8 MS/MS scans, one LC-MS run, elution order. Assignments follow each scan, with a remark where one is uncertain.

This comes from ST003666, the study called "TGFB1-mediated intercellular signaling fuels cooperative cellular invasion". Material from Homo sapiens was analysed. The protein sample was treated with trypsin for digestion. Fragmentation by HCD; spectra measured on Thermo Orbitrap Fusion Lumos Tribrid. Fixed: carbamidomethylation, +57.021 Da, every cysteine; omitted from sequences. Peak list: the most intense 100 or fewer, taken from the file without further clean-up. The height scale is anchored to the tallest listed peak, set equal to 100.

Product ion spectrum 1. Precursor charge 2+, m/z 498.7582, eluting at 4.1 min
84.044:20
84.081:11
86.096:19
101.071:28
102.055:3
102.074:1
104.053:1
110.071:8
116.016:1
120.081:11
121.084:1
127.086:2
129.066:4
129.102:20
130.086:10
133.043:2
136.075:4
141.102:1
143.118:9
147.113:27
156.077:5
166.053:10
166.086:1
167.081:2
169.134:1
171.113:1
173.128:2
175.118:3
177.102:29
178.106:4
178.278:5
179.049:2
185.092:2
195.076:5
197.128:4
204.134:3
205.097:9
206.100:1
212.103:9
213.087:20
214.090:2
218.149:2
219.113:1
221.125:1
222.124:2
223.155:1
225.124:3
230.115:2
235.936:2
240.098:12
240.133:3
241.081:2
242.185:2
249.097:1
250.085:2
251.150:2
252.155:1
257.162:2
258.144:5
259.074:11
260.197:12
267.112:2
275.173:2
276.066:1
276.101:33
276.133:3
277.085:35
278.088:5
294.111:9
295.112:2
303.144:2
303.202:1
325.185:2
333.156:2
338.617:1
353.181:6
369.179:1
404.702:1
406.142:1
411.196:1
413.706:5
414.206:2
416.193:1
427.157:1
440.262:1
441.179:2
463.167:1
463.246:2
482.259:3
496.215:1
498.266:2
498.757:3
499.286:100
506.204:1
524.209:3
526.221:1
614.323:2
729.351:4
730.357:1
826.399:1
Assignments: 147.113 is y1+, 204.134 is y2+, 303.202 is y3+, 440.262 is y4+, 614.323 is y6+, 729.351 is y7+, 826.399 is y8+, 413.706 is y8++, 171.113 is b2+, 129.102 is y1-H2O+, 130.086 is y1-NH3+, 404.702 is y8-H2O++, 143.118 is a2+, 498.757 is p++, 84.081 is Imm-K-NH3, 86.096 is Imm-L/I, 110.071 is Imm-H, 414.206 is y8++ M+1, 730.357 is y7+ M+1
Top candidate: GLPDSSHVGK, fairly confident
Calculated monoisotopic mass: 995.5036 Da
Bonds covered: 7 of 9
Protein: Dystroglycan 1 (DAG1, Q14118)
Position in protein: 563-572
Protein's organism: Homo sapiens
Precursor neutral mass: 995.502 Da

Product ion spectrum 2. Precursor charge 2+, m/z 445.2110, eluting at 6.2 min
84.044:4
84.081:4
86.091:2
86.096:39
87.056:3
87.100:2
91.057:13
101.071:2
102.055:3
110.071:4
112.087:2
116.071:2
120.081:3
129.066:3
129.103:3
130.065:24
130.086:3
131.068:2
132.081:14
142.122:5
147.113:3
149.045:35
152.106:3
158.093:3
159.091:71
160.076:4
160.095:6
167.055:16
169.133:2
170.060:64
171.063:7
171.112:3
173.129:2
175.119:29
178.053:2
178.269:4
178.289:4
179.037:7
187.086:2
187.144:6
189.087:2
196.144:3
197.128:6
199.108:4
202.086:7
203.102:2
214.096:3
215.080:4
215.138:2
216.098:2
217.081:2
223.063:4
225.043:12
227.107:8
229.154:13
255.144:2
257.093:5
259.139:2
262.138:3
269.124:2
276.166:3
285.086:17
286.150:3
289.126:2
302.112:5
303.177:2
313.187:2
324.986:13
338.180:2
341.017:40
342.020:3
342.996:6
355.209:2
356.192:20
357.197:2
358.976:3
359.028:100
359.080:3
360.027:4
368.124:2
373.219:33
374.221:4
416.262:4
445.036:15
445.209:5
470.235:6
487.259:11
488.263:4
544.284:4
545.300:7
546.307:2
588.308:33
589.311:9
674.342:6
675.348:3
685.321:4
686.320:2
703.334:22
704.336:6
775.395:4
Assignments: 175.119 is y1+, 276.166 is y2+, 373.219 is y3+, 487.259 is y4+, 588.308 is y5+, 703.334 is y6+, 302.112 is b2+, 158.093 is y1-NH3+, 259.139 is y2-NH3+, 355.209 is y3-H2O+, 356.192 is y3-NH3+, 470.235 is y4-NH3+, 685.321 is y6-H2O+, 445.209 is p++, 87.056 is Imm-N, 112.087 is Imm-R-NH3, 159.091 is Imm-W, 160.095 is Imm-W M+1, 357.197 is y3-NH3+ M+1, 374.221 is y3+ M+1, 488.263 is y4+ M+1, 589.311 is y5+ M+1, 686.320 is y6-H2O+ M+1, 704.336 is y6+ M+1
Top candidate: WDTNPTR, confident
Calculated monoisotopic mass: 888.4090 Da
Bonds covered: 6 of 6
Protein: Thrombospondin-1 (THBS1, P07996)
Position in protein: 1048-1054
Protein's organism: Homo sapiens
Precursor neutral mass: 888.407 Da

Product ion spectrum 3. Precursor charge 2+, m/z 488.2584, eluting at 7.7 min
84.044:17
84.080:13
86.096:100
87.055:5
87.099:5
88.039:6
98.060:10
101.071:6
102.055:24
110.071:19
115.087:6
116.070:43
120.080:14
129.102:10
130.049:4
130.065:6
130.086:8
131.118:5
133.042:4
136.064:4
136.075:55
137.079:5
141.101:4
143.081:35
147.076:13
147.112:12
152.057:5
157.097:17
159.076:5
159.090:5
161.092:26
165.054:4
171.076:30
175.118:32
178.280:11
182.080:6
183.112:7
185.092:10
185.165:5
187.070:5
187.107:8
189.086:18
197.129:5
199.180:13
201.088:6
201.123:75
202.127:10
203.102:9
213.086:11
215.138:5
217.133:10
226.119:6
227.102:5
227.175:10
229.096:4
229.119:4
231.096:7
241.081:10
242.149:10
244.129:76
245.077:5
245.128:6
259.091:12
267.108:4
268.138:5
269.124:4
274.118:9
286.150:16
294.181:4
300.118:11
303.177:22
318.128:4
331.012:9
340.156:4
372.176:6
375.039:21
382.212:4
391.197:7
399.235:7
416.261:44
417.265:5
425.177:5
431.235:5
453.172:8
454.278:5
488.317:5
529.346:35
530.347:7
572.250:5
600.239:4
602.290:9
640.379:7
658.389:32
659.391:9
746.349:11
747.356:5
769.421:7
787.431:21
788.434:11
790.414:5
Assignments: 175.118 is y1+, 303.177 is y2+, 416.261 is y3+, 529.346 is y4+, 658.389 is y5+, 787.431 is y6+, 189.086 is b2+, 318.128 is b3+, 286.150 is y2-NH3+, 399.235 is y3-NH3+, 640.379 is y5-H2O+, 769.421 is y6-H2O+, 171.076 is b2-H2O+, 300.118 is b3-H2O+, 161.092 is a2+, 372.176 is EEI internal, 84.044 is Imm-E-H2O, 86.096 is Imm-L/I, 101.071 is Imm-Q, 102.055 is Imm-E, 87.099 is Imm-L/I M+1, 417.265 is y3+ M+1, 530.347 is y4+ M+1, 659.391 is y5+ M+1, 788.434 is y6+ M+1
Top candidate: STEEIIQR, confident
Calculated monoisotopic mass: 974.5033 Da
Bonds covered: 6 of 7
Protein: 26S proteasome regulatory subunit 6A (PSMC3, P17980)
Position in protein: 37-44
Protein's organism: Homo sapiens
Precursor neutral mass: 974.502 Da

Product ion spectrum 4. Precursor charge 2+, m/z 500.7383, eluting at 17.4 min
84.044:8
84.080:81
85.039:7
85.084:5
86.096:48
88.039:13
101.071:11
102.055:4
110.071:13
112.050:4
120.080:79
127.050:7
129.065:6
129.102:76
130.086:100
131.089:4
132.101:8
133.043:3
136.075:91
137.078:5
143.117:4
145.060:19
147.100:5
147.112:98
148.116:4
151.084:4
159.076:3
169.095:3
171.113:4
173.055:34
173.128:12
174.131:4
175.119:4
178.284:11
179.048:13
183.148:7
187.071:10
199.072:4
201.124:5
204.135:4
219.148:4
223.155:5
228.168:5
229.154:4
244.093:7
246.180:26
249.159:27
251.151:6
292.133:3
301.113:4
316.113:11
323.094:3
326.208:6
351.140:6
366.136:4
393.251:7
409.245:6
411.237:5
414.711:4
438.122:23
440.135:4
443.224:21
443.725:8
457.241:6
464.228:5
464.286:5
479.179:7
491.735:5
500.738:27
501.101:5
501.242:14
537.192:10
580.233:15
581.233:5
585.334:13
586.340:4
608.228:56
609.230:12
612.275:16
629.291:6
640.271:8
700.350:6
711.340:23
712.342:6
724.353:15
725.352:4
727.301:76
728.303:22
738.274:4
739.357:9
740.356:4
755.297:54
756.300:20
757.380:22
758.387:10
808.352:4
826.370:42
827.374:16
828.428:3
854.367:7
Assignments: 147.112 is y1+, 246.180 is y2+, 393.251 is y3+, 464.286 is y4+, 757.380 is y7+, 828.428 is y8+, 414.711 is y8++, 443.224 is y9++, 173.055 is b2+, 244.093 is b3+, 301.113 is b4+, 438.122 is b5+, 537.192 is b6+, 608.228 is b7+, 755.297 is b8+, 854.367 is b9+, 129.102 is y1-H2O+, 130.086 is y1-NH3+, 228.168 is y2-H2O+, 229.154 is y2-NH3+, 88.039 is a1+, 145.060 is a2+, 580.233 is a7+, 727.301 is a8+, 826.370 is a9+, 491.735 is p-H2O++, 500.738 is p++, 101.071 is GA-CO internal, 129.065 is GA internal, 143.117 is VA-CO internal, 171.113 is VA internal, 323.094 is GAGD[Cation:Na] internal, 84.080 is Imm-K-NH3, 120.080 is Imm-F, 85.084 is Imm-K-NH3 M+1, 131.089 is y1-NH3+ M+1, 148.116 is y1+ M+1, 443.725 is y9++ M+1, 501.242 is p++ M+1, 581.233 is a7+ M+1, 609.230 is b7+ M+1, 728.303 is a8+ M+1, 756.300 is b8+ M+1, 758.387 is y7+ M+1, 827.374 is a9+ M+1
Top candidate: DGAGDVAFVK and a sodium ion in place of a proton (+21.982 Da), position not fixed by the fragments, fairly confident
Protein: Serotransferrin (TF, P02787)
Position in protein: 216-225
Protein's organism: Homo sapiens
Precursor neutral mass: 999.462 Da

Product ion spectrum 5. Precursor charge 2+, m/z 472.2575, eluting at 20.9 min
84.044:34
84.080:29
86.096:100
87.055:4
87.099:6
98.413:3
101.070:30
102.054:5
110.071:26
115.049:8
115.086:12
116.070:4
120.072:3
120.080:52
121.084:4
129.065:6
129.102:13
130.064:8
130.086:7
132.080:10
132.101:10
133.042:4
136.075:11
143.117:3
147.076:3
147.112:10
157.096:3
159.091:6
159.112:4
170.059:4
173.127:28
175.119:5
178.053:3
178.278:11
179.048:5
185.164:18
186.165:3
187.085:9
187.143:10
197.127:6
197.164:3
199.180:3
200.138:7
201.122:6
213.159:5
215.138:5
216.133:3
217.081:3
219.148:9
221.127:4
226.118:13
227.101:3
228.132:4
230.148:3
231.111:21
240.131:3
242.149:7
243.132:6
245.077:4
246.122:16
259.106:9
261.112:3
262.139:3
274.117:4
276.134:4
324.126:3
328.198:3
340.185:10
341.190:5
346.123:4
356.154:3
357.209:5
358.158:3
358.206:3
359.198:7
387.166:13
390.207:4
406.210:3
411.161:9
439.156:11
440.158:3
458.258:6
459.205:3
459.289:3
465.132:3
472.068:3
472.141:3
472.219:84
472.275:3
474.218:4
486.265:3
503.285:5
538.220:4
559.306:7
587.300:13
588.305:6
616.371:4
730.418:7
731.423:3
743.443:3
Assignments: -
Top candidate: unknown
Precursor neutral mass: 942.500 Da

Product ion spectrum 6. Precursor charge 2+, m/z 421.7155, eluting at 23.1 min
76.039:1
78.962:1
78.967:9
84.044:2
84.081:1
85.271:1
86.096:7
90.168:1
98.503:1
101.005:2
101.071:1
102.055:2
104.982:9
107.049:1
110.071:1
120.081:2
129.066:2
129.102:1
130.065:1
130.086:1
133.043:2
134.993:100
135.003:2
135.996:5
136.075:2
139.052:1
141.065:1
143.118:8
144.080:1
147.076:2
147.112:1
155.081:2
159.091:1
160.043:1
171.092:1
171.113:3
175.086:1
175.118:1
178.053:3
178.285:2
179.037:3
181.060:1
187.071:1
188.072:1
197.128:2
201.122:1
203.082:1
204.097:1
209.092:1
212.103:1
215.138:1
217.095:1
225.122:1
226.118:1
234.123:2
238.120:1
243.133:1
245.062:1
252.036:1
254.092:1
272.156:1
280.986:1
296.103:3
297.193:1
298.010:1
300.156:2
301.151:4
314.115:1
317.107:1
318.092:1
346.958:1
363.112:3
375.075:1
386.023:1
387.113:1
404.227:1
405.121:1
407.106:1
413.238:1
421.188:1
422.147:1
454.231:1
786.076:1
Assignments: 76.039 is y1+, 147.076 is y2+, 204.097 is y3+, 301.151 is y4+, 171.113 is b2+, 300.156 is b3+, 413.238 is b4+, 129.066 is y2-H2O+, 143.118 is a2+, 272.156 is a3+, 84.044 is Imm-E-H2O, 86.096 is Imm-L/I, 102.055 is Imm-E
Top candidate: GLELEPGAG, tentative
Precursor neutral mass: 841.416 Da

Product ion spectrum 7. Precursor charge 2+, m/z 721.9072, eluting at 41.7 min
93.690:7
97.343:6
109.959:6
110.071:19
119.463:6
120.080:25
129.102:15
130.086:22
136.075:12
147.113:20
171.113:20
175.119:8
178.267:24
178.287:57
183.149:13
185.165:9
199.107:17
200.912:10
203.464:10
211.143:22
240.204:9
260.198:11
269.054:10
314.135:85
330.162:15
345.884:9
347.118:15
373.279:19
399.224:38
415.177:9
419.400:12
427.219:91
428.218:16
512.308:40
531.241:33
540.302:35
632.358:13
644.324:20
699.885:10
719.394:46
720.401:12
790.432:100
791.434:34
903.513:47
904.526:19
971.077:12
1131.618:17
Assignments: 147.113 is y1+, 260.198 is y2+, 373.279 is y3+, 632.358 is y6+, 719.394 is y7+, 790.432 is y8+, 903.513 is y9+, 1131.618 is y11+, 211.143 is b2+, 427.219 is b4+, 540.302 is b5+, 129.102 is y1-H2O+, 130.086 is y1-NH3+, 183.149 is a2+, 399.224 is a4+, 512.308 is a5+, 171.113 is PT-CO internal, 199.107 is PT internal, 314.135 is PTD internal, 347.118 is SSGD internal, 428.218 is b4+ M+1, 720.401 is y7+ M+1, 791.434 is y8+ M+1
Top candidate: IPTDLIASSGDIIK, confident
Calculated monoisotopic mass: 1441.8028 Da
Bonds covered: 10 of 13
Protein: Dystroglycan 1 (DAG1, Q14118)
Position in protein: 82-95
Protein's organism: Homo sapiens
Precursor neutral mass: 1441.800 Da

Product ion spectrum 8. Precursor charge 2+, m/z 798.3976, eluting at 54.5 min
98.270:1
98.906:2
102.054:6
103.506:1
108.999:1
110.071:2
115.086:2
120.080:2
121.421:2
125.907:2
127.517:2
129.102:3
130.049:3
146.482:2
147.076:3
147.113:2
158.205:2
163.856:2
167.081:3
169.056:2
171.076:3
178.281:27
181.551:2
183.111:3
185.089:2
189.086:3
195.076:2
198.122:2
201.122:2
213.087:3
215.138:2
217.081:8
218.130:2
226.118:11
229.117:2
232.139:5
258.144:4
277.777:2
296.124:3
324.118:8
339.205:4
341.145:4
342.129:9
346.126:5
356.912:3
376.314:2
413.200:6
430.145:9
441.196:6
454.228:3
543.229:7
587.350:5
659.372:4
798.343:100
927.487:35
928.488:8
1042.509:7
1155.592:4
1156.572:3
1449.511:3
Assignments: 232.139 is y2+, 587.350 is y5+, 927.487 is y8+, 1042.509 is y9+, 1155.592 is y10+, 213.087 is b2+, 342.129 is b3+, 441.196 is b4+, 195.076 is b2-H2O+, 324.118 is b3-H2O+, 102.054 is a1+, 185.089 is a2+, 413.200 is a4+, 341.145 is DPQ internal, 454.228 is IDPQ internal, 928.488 is y8+ M+1
Top candidate: ET[Dehydrated]EVIDPQDLLEGR, leaning or E[Dehydrated]TEVIDPQDLLEGR, doubtful
These differ only in where the modification sits.
Protein: Syndecan-4 (SDC4, P31431)
Position in protein: 23-36
Protein's organism: Homo sapiens
Precursor neutral mass: 1594.781 Da